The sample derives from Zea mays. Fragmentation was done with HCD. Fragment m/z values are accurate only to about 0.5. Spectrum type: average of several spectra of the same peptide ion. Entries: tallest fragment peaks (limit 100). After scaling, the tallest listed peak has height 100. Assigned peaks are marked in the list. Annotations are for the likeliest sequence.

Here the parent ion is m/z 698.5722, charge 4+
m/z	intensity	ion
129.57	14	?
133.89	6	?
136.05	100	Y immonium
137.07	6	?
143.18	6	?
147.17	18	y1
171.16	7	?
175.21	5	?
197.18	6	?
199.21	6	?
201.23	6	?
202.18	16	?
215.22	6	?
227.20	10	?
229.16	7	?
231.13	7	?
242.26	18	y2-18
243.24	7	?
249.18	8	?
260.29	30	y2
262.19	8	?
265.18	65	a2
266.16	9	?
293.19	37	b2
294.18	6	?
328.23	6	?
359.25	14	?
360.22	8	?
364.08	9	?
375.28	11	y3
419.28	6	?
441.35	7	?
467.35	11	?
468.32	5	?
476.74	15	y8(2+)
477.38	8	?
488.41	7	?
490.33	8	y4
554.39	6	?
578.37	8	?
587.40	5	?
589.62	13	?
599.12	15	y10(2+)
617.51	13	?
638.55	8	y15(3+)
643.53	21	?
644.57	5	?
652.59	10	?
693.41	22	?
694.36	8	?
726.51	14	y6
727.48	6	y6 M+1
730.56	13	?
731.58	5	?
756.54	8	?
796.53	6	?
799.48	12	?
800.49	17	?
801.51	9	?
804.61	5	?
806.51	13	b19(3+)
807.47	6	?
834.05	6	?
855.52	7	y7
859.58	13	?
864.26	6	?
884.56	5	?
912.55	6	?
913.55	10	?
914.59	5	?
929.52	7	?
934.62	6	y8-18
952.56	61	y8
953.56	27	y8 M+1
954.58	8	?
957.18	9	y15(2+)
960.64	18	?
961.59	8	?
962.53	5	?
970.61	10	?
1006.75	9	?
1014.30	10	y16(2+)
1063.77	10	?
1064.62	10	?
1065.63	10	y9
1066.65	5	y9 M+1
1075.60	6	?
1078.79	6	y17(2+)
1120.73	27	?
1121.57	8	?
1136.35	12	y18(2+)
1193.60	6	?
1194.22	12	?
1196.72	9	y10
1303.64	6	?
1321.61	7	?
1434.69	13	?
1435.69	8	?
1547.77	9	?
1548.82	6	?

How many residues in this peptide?
Its length is 22 residues.

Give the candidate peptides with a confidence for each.
YELDDENWRPNYMLPEHVDDLK (prob. 0.99)

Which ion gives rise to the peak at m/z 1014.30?
m/z 1014.30 is assigned as y16(2+), that is, the last 16 residues (NWRPNYMLPEHVDDLK), charge 2+.

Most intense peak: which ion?
You are looking at Y immonium at m/z 136.05, which corresponds to the immonium ion of tyrosine.